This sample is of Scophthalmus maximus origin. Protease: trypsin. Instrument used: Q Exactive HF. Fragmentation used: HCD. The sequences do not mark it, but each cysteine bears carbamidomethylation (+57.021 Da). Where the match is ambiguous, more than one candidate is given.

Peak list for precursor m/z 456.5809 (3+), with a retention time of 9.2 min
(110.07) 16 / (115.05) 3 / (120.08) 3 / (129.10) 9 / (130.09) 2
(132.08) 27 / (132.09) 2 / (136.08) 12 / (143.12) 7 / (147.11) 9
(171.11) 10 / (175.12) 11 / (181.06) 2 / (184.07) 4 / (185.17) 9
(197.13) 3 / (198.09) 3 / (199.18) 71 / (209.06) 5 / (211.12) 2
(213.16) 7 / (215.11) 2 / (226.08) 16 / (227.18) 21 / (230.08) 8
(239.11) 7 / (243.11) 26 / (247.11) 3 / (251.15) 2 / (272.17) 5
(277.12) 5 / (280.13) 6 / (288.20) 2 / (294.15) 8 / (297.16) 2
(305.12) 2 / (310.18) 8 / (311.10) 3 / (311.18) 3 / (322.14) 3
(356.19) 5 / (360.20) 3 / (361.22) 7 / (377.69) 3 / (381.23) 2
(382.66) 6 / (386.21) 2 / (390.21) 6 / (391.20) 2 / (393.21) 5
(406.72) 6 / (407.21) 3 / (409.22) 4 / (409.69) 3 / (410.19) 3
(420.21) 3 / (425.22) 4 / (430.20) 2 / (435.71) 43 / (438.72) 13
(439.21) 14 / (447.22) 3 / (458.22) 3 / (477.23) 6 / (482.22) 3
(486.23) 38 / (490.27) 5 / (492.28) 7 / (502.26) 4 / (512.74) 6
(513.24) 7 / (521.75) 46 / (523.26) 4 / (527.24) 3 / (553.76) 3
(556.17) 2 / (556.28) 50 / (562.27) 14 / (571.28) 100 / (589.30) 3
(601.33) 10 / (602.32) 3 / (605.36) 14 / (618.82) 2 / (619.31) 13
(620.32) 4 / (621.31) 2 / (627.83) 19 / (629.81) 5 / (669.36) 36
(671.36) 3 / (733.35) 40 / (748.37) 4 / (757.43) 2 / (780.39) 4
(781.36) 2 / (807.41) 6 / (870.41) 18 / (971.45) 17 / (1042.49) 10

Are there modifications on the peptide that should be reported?
No, nothing to report.

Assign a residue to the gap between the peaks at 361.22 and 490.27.
The distance between the peaks is 129.05, which fits the residue mass of glutamate (E), 129.04.

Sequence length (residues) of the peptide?
It contains 12 residues.

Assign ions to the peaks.
y1 = 175.12, y3 = 361.22, y4 = 490.27, y5 = 619.31, y6 = 733.35, y7 = 870.41, y7^2+ = 435.71, y8 = 971.45, y8^2+ = 486.23, y9 = 1042.49, y9^2+ = 521.75, y10^2+ = 571.28, y11^2+ = 627.83, b2 = 227.18, y8-H2O^2+ = 477.23, y9-H2O^2+ = 512.74, y9-NH3^2+ = 513.24, y10-H2O^2+ = 562.27, y11-H2O^2+ = 618.82, a2 = 199.18, int(VA-CO) = 143.12, int(VA) = 171.11, int(IV-CO) = 185.17, int(TH-CO) = 211.12, int(IV) = 213.16, int(TH) = 239.11, imm(H) = 110.07

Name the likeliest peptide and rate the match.
IIVATHNEESVR
Certainty: 99%
Other possibilities: nothing close